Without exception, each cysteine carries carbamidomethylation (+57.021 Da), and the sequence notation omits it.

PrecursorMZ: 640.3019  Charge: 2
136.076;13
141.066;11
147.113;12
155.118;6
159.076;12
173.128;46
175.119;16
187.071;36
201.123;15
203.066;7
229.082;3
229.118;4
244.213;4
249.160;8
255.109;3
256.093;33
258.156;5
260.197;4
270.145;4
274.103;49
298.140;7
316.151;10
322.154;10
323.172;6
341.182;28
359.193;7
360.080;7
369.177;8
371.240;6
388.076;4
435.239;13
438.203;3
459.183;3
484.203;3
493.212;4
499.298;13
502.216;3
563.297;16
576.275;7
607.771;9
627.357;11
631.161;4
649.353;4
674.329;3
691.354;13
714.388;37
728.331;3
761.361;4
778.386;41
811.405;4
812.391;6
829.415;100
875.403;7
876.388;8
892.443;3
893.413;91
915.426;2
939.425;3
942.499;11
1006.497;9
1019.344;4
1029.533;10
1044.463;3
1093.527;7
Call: ADSIDSQQLM[+15.9949]R [99%]
Modified residues: oxidation on M10 | Molecular formula: C50H86N16O21S | Calculated monoisotopic mass: 1278.5874 Da | Precursor error: +1.4 ppm | Matched intensity: 79% | Backbone bonds with an ion: 9 of 10 | Order not fixed by the main ion series: A1-D2
Marked peaks:
136.076;13 <?>
141.066;11 <?>
147.113;12 <?>
155.118;6 <?>
159.076;12 <a2>
173.128;46 <int SI-CO>
175.119;16 <y1>
187.071;36 <b2>
201.123;15 <int SI>
203.066;7 <int DS>
229.082;3 <?>
229.118;4 <int ID>
244.213;4 <?>
249.160;8 <?>
255.109;3 <?>
256.093;33 <b3-H2O>
258.156;5 <y2-CH4SO>
260.197;4 <?>
270.145;4 <?>
274.103;49 <b3>
298.140;7 <int DSI-H2O>
316.151;10 <int DSI>
322.154;10 <y2>
323.172;6 <?>
341.182;28 <?>
359.193;7 <?>
360.080;7 <?>
369.177;8 <b4-H2O>
371.240;6 <y3-CH4SO>
388.076;4 <?>
435.239;13 <y3>
438.203;3 <y7-H2O++>
459.183;3 <int DSQQ>
484.203;3 <b5-H2O>
493.212;4 <?>
499.298;13 <y4-CH4SO>
502.216;3 <b5>
563.297;16 <y4>
576.275;7 <?>
607.771;9 <?>
627.357;11 <y5-CH4SO>
631.161;4 <?>
649.353;4 <?>
674.329;3 <y5-NH3>
691.354;13 <y5>
714.388;37 <y6-CH4SO>
728.331;3 <?>
761.361;4 <y6-NH3>
778.386;41 <y6>
811.405;4 <?>
812.391;6 <?>
829.415;100 <y7-CH4SO>
875.403;7 <y7-H2O>
876.388;8 <y7-NH3>
892.443;3 <?>
893.413;91 <y7>
915.426;2 <?>
939.425;3 <?>
942.499;11 <y8-CH4SO>
1006.497;9 <y8>
1019.344;4 <?>
1029.533;10 <y9-CH4SO>
1044.463;3 <?>
1093.527;7 <y9>

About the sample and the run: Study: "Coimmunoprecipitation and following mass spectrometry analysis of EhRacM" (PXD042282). In terms of species, the sample is from Entamoeba histolytica HM-1:IMSS. The sample: strain: HM-1:IMSS; material: trophozoites; genotype: empty vector (pEhEx-HA mock); treatment: DSP crosslinking; medium: BIS medium; extract: anti-HA co-immunoprecipitation eluate. The enzyme used for digestion was trypsin. The peptides were measured on Orbitrap Fusion Lumos.